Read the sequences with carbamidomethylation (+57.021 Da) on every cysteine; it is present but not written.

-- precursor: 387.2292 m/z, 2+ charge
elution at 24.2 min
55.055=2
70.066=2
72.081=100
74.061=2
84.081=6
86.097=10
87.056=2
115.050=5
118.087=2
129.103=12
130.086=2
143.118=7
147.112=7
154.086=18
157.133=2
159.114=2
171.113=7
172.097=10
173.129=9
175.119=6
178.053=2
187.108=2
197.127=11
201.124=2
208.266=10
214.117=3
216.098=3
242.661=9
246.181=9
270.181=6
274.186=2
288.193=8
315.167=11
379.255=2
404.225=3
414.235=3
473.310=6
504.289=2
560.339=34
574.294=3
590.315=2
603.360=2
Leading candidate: GGVSGAVVK
Match confidence: 99%
Modifications: none
Share of listed intensity explained: 64%
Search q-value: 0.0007
Protein's organism: Amycolatopsis mediterranei
Observed mass: 772.444 Da
Residues the ladder does not order: G5-V7
Fragment ions:
immonium V 72.081
y6 560.339
y1-H2O 129.103
int(VSGA) 315.167
y2 246.181
int(AV-CO) 143.118
y1 147.112
int(AV) 171.113
y5 473.310
immonium K-NH3 84.081
int(AVV) 270.181
b2 115.050
int(SGA) 216.098
b3 214.117
a2 87.056
int(VS) 187.108
y1-NH3 130.086
int(VS-CO) 159.114

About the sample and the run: The sample under study is from Amycolatopsis mediterranei S699. Recorded for this sample: material: cells. Enzyme used for proteolysis: trypsin. Recorded on Q Exactive.